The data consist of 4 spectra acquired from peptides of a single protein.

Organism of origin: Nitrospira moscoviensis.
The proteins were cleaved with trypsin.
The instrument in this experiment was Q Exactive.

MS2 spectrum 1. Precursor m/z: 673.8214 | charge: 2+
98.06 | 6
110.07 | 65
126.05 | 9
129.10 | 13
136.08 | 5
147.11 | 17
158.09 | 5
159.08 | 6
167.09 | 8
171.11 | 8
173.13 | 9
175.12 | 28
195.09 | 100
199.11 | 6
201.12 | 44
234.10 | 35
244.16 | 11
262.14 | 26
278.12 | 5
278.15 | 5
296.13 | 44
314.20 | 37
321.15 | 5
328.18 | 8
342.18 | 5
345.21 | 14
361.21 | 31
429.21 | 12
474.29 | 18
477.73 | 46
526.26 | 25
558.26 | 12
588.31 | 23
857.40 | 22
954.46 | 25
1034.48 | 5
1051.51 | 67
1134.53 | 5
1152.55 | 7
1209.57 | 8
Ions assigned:
110.07: Imm-H
158.09: y1-17
159.08: GT internal
167.09: a2
171.11: TP-28 internal
175.12: y1
195.09: b2
199.11: TP internal
278.12: b3-18
296.13: b3
429.21: y8^2+
477.73: y9^2+
526.26: y10^2+
588.31: y5
857.40: y8
954.46: y9
1034.48: y10-17
1051.51: y10
1152.55: y11
1209.57: y12
Putative IDs: {"HGTPPPGDVQGER": "near certain"}

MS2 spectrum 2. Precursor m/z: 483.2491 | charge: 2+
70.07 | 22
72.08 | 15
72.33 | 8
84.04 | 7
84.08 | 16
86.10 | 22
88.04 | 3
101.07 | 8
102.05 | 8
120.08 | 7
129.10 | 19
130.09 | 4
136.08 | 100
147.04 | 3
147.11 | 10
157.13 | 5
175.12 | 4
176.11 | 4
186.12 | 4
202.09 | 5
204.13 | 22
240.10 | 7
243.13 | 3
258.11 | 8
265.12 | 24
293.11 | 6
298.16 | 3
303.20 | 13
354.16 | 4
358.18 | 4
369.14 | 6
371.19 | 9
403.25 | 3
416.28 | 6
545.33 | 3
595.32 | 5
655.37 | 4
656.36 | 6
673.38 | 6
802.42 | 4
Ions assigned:
72.08: Imm-V
84.04: Imm-E-18
84.08: Imm-K-17
86.10: Imm-L/I
101.07: Imm-Q
102.05: Imm-E
129.10: y1-18
130.09: y1-17
136.08: Imm-Y
147.11: y1
186.12: y2-18
204.13: y2
240.10: EQ-18 internal
243.13: EL internal
258.11: EQ internal
265.12: a2
293.11: b2
303.20: y3
371.19: QEL internal
416.28: y4
545.33: y5
655.37: y6-18
656.36: y6-17
673.38: y6
Putative IDs: {"YEQELVGK": "near certain"}

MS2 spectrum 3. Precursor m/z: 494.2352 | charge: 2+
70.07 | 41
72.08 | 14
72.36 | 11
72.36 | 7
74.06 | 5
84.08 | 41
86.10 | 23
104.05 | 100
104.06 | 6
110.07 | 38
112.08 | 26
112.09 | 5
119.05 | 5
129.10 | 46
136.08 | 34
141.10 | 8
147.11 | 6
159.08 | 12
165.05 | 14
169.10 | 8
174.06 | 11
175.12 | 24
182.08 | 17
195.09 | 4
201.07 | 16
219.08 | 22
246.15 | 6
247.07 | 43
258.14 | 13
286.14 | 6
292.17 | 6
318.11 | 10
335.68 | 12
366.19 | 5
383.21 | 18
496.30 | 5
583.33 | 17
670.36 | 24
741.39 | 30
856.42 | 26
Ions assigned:
86.10: Imm-L/I
104.05: Imm-M
110.07: Imm-H
112.09: Imm-R-17
159.08: AS internal
175.12: y1
219.08: a2
246.15: y2
247.07: b2
292.17: y5^2+
318.11: b3
335.68: y6^2+
366.19: y3-17
383.21: y3
496.30: y4
583.33: y5
670.36: y6
741.39: y7
856.42: y8
Putative IDs: {"MDASSLHAR": "near certain"}

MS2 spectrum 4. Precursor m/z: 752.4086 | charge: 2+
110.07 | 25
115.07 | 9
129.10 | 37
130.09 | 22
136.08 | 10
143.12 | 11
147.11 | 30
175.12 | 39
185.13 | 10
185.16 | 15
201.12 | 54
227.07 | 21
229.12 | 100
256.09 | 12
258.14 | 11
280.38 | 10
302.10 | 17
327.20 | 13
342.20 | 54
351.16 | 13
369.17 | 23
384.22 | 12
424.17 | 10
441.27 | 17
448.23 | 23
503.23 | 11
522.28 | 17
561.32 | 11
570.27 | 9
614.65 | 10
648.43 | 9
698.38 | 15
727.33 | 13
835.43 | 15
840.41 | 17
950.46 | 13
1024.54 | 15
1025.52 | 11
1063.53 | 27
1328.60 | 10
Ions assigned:
110.07: Imm-H
129.10: y1-18
130.09: y1-17
147.11: y1
201.12: a2
229.12: b2
258.14: y2-18
342.20: b3
441.27: b4
448.23: y4
561.32: y5
698.38: y6
835.43: y7
950.46: y8
1063.53: y9
Putative IDs: {"DLLVLDHHITAEK": "near certain"}

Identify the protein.
DHHA1 domain-containing protein (NITMOv2_4288, A0A0K2GI92).

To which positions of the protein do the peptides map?
MDASSLHAR (1-9), HGTPPPGDVQGER (48-60), DLLVLDHHITAEK (82-94), YEQELVGK (178-185).

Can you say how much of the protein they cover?
15% coverage, from 43 of 291 residues.